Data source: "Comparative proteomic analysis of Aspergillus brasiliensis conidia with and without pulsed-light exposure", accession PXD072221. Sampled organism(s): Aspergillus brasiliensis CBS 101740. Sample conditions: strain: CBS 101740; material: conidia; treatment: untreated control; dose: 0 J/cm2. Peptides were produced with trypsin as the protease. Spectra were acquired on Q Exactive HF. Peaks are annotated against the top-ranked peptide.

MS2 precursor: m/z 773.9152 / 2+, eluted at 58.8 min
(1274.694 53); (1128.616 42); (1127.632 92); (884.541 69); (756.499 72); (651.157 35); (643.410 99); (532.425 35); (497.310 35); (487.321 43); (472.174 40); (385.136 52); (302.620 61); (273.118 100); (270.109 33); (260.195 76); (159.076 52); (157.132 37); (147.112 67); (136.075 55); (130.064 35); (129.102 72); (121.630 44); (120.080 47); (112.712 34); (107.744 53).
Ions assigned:
- 147.112: y1
- 260.195: y2
- 487.321: y4
- 643.410: y6
- 756.499: y7
- 884.541: y8
- 1127.632: y10
- 1274.694: y11
- 159.076: b2
- 273.118: b3
- 129.102: y1-H2O
- 120.080: imm F
First choice: TGNFDQQLGVNIIK
ID confidence: 99%
Modified residues: none | Calculated monoisotopic mass: 1545.8151 Da | Error: +0.5 ppm | Matched intensity: 59% | Bonds covered: 9 of 13 | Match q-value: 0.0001 | Measured neutral mass: 1545.816 Da